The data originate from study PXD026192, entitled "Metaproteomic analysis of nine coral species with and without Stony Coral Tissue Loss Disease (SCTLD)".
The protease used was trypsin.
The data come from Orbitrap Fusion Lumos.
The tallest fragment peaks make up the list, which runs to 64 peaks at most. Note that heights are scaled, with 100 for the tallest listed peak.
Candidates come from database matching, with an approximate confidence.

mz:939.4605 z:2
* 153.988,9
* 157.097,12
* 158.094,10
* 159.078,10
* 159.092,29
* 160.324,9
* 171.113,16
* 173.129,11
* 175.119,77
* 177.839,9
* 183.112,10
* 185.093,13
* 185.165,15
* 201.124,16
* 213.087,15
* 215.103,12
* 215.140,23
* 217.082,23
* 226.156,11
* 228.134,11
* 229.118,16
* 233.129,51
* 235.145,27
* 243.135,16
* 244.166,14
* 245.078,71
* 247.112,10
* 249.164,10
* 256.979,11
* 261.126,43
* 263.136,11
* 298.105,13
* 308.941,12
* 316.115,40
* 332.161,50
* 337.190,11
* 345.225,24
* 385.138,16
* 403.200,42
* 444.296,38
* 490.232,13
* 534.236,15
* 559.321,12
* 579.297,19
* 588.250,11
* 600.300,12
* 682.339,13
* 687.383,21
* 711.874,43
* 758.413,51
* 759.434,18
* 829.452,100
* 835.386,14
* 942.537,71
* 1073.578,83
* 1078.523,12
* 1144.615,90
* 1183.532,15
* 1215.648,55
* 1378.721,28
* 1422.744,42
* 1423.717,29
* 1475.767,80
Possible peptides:
1) DEASPYAAMLAAQDVAVR: very strong, 99%
Mods: none
Formula: C80H128N22O28S
Monoisotopic mass: 1876.8989 Da
Mass error: +4.0 ppm
Intensity explained: 68%
Cleavages seen: 15 of 17
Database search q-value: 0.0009
Order taken from the database: D1-E2, A16-V17
Peak labels: 157.097 -> int. SP-CO, 158.094 -> y1-NH3, 159.078 -> int. AS, 171.113 -> int. VA, 175.119 -> y1, 185.093 -> int. SP, 215.103 -> int. DV, 217.082 -> a2, 233.129 -> int. PY-CO, 245.078 -> b2, 261.126 -> int. PY, 298.105 -> b3-H2O, 316.115 -> b3, 332.161 -> int. PYA, 345.225 -> y3, 385.138 -> b4-H2O, 403.200 -> int. PYAA, 444.296 -> y4, 534.236 -> int. PYAAM, 559.321 -> y5, 687.383 -> y6, 758.413 -> y7, 829.452 -> y8, 942.537 -> y9, 1073.578 -> y10, 1144.615 -> y11, 1215.648 -> y12, 1378.721 -> y13, 1475.767 -> y14